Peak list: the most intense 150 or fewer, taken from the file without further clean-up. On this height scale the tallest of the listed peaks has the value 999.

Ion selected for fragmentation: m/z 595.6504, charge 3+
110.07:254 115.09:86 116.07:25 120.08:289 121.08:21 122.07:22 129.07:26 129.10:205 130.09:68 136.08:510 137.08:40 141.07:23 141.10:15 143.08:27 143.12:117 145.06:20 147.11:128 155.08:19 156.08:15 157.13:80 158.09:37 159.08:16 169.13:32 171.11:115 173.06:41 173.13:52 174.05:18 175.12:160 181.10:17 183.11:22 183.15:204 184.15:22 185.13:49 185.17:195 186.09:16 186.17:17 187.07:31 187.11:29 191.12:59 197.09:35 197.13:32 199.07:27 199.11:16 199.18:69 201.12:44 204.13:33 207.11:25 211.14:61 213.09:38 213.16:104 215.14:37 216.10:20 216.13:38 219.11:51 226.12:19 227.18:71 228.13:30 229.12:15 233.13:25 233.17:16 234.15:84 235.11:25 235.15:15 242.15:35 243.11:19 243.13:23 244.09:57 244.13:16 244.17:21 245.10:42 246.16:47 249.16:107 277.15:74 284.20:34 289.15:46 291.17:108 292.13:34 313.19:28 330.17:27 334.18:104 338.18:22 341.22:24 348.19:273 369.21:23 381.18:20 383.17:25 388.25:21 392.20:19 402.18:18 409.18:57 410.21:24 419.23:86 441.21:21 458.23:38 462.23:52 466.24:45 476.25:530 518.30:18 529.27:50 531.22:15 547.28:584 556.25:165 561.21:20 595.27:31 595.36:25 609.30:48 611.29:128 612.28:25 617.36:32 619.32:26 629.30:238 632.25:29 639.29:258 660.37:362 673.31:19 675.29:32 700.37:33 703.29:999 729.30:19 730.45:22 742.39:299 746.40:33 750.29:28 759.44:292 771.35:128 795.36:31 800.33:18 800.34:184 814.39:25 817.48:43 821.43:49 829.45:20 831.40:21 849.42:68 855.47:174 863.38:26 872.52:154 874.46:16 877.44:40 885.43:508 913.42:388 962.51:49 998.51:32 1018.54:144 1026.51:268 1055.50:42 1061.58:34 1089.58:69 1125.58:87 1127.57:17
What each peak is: 110.07 (immonium H) | 115.09 (a2) | 120.08 (immonium F) | 121.08 (immonium F iso1) | 129.07 (AG internal) | 129.10 (y1-H2O) | 130.09 (y1-NH3) | 143.08 (b2) | 145.06 (GS internal) | 147.11 (y1) | 157.13 (IA-CO internal) | 183.15 (PL-CO internal) | 184.15 (PL-CO internal iso1) | 185.13 (IA internal) | 185.17 (IV-CO internal) | 186.09 (GAG internal) | 186.17 (IV-CO internal iso1) | 199.18 (LI-CO internal) | 211.14 (PL internal) | 213.16 (IV internal) | 216.13 (y2-H2O) | 227.18 (LI internal) | 234.15 (y2) | 242.15 (IAG internal) | 243.11 (GAGG internal) | 244.13 (a3) | 245.10 (M(ox)P internal) | 284.20 (VIA internal) | 291.17 (y3) | 313.19 (IAGA internal) | 330.17 (y4-H2O) | 341.22 (VIAG internal) | 348.19 (y4) | 409.18 (b4) | 419.23 (y5) | 458.23 (y6-H2O) | 476.25 (y6) | 529.27 (y7-H2O) | 547.28 (y7) | 556.25 (b5) | 561.21 (EHFM(ox) internal) | 639.29 (b6-CH4SO) | 660.37 (y8) | 675.29 (a6) | 703.29 (b6) | 759.44 (y9) | 800.34 (b7) | 849.42 (b8-CH4SO) | 872.52 (y10) | 885.43 (a8) | 913.42 (b8) | 962.51 (b9-CH4SO) | 998.51 (a9) | 1026.51 (b9) | 1061.58 (b10-CH4SO) | 1125.58 (b10)
Best hit: AAEHFM(ox)PLIVIAGAGGSK
Confidence: 99%
Modifications: oxidation on M6
Theoretical neutral mass: 1783.9291 Da
Precursor error: +0.2 ppm
Bonds covered: 15 of 17
Observed mass: 1783.929 Da

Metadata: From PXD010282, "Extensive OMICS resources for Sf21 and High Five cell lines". Species in the dataset: Spodoptera frugiperda and Trichoplusia ni. Digestion protease: trypsin. Peaks come from MaxQuant's processed lists, in which most multiply charged fragments are given as 1+.